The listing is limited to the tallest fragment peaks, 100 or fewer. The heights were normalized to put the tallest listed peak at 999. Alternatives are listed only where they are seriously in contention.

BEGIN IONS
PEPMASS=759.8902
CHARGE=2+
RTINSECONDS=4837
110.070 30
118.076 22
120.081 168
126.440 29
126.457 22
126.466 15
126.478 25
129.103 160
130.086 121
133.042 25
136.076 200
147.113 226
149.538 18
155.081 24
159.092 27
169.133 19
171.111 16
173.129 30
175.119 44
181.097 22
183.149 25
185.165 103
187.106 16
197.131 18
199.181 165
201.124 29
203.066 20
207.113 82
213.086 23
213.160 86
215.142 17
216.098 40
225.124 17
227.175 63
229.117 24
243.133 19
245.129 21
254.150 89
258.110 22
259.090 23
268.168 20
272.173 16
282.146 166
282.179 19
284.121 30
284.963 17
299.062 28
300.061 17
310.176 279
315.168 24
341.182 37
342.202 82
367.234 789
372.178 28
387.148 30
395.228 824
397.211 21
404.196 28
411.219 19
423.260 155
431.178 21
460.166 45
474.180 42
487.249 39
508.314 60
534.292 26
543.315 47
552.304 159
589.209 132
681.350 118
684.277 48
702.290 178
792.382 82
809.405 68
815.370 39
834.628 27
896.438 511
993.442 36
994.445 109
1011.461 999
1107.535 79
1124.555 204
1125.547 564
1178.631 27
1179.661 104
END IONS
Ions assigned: 129.103 (y1-H2O+), 130.086 (y1-NH3+), 136.076 (imm. Y), 147.113 (y1+), 171.111 (internal GL), 199.181 (internal LL-CO), 201.124 (internal LD-CO), 203.066 (internal DS), 216.098 (internal SQ), 225.124 (internal EL-H2O), 227.175 (internal LL), 229.117 (internal LD), 243.133 (internal EL), 254.150 (a3+), 258.110 (internal QE), 259.090 (internal EE), 282.146 (b3+), 310.176 (y2+), 342.202 (internal LLD), 367.234 (a4+), 372.178 (internal EEL), 395.228 (b4+), 423.260 (y3+), 460.166 (internal DSQE), 508.314 (b5+), 534.292 (y4-H2O+), 552.304 (y4+), 681.350 (y5+), 792.382 (y6-NH3+), 809.405 (y6+), 896.438 (y7+), 994.445 (y8-NH3+), 1011.461 (y8+), 1124.555 (y9+)
Hits:
- [Gln->pyro-Glu]-QGLLLDSQEELYK, strong
Mods: cyclisation to pyroglutamate on the N-terminus
Formula: C68H107N15O24
Precursor mass error: +3.0 ppm
Backbone bonds with an ion: 10 of 12
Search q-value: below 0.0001
Observed mass: 1517.766 Da

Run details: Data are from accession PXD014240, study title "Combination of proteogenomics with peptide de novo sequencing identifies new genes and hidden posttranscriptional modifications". The sample analysed here came from Sordaria macrospora. Sample details: strain: R19027 (wild type); genotype: wild type; genome: PRJNA391581; material: mycelium; time: 7 days; medium: BMM liquid medium; method: trypsin digestion, pH 8. Cleavage enzyme: trypsin.